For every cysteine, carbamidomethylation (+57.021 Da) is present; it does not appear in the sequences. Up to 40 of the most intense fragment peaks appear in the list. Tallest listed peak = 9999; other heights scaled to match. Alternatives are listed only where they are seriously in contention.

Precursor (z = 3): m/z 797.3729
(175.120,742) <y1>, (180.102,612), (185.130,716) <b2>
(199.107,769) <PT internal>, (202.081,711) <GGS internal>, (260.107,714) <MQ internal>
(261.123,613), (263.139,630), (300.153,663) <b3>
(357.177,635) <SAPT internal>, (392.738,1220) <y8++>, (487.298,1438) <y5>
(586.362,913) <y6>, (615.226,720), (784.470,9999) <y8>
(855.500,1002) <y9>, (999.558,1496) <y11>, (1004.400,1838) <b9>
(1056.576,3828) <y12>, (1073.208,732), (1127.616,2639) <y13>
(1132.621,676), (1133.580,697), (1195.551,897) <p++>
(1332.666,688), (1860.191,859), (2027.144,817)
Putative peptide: LADECQTADMQAGGSAPTVAGALR - fairly confident
Mods: only the fixed ones; Formula: C96H160N30O37S2; Taxon: Cupriavidus metallidurans

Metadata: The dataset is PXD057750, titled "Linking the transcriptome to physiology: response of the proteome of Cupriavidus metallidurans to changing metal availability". Sample organism: Cupriavidus metallidurans CH34. Sample conditions: medium: Tris-buffered mineral salt medium with sodium gluconate. The proteins were cleaved with trypsin. Acquired on Orbitrap Exploris 480 with HCD.